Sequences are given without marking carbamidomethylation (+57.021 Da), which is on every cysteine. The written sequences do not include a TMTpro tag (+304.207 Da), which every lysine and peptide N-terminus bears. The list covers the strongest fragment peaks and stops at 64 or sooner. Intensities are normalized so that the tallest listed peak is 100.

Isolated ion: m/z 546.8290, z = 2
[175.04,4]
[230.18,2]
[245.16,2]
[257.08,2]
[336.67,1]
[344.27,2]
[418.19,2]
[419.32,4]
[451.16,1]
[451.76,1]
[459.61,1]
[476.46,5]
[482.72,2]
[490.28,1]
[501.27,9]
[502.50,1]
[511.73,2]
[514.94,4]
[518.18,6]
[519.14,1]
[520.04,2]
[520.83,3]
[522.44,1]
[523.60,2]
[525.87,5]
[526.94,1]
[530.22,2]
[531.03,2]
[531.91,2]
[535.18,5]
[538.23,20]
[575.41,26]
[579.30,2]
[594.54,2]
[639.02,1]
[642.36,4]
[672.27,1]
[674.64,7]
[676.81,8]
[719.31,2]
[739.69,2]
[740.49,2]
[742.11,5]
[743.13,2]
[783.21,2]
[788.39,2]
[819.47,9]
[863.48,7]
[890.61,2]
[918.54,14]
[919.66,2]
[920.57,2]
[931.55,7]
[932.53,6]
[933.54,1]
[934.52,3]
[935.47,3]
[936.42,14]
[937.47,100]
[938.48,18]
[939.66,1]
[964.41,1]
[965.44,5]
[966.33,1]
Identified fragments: 175.04 = y1, 419.32 = b1, 476.46 = b2, 501.27 = y4-NH3, 575.41 = b3, 819.47 = b5, 918.54 = b6, 919.66 = b6 isotope
Possible sequences:
  NGVPFVR [98%]
Theoretical neutral mass: 1091.6412 Da | Mass error: +2.0 ppm | Share of listed intensity explained: 20% | Species: Mus musculus | Observed mass: 1091.643 Da | Specificity: one end was not made by the enzyme

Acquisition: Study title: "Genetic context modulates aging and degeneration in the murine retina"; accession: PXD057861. The sample was taken from Mus musculus. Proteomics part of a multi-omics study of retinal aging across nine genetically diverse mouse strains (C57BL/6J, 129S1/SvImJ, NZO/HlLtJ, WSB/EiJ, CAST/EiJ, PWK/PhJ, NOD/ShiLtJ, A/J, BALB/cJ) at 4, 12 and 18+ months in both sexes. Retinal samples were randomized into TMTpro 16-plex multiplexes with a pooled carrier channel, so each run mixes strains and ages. Conditions of this sample: material: retina; mixed conditions: nine mouse strains at 4, 12 and 18 months, both sexes, plus pooled carrier channel. For digestion, trypsin was used. The fragmentation method was CID, and the measurements were made on Orbitrap Eclipse. Low-resolution MS/MS; allow 0.5 m/z on fragment masses.